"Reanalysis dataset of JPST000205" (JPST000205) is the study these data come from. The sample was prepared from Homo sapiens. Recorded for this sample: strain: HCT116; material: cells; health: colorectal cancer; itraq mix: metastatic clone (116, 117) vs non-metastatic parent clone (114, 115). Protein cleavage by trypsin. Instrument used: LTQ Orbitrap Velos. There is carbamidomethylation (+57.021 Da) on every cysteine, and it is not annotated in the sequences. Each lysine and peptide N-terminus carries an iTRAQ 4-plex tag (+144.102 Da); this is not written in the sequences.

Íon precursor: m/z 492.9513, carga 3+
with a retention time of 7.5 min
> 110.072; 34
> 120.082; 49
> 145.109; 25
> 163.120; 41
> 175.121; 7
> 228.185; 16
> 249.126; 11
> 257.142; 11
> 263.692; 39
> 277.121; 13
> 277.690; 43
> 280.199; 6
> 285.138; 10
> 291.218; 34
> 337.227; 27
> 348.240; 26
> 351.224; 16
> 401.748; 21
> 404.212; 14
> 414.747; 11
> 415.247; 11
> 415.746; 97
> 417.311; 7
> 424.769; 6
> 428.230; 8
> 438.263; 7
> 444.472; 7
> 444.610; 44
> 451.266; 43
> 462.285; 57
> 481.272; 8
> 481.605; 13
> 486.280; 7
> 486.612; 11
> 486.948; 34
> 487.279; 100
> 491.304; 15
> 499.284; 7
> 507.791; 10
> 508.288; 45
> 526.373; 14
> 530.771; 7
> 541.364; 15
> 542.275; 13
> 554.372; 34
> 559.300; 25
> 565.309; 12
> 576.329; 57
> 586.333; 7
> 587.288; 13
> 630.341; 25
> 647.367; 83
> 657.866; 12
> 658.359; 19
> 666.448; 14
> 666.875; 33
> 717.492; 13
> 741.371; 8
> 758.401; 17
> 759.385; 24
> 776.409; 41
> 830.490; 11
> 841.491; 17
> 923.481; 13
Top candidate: KHFEANNGK
Estimated confidence: 90%
Lower-ranked matches: none found
Modifications: only the fixed ones; Calculated mass: 1475.8210 Da; Cleavages seen: 8 of 8; From protein: Leucine--tRNA ligase, cytoplasmic (LARS1, Q9P2J5); Protein positions: 957-965; Neutral mass: 1475.832 Da; Residues the ladder does not order: none
Ions assigned: 291.218 is y(1) | 348.240 is y(2) | 462.285 is y(3) | 576.329 is y(4) | 647.367 is y(5) | 776.409 is y(6) | 923.481 is y(7) | 530.771 is y(8)^2 | 417.311 is b(1) | 554.372 is b(2) | 277.690 is b(2)^2 | 351.224 is b(3)^2 | 830.490 is b(4) | 415.746 is b(4)^2 | 451.266 is b(5)^2 | 508.288 is b(6)^2 | 565.309 is b(7)^2 | 559.300 is y(4)-NH3 | 630.341 is y(5)-NH3 | 758.401 is y(6)-H2O | 759.385 is y(6)-NH3 | 499.284 is b(6)-H2O^2 | 526.373 is a(2) | 486.948 is precursor-H2O^3 | 487.279 is precursor-NH3^3 | 249.126 is internal FE-CO | 257.142 is internal HF-CO | 277.121 is internal FE | 285.138 is internal HF | 110.072 is imm. H | 120.082 is imm. F | 145.109 is tag ion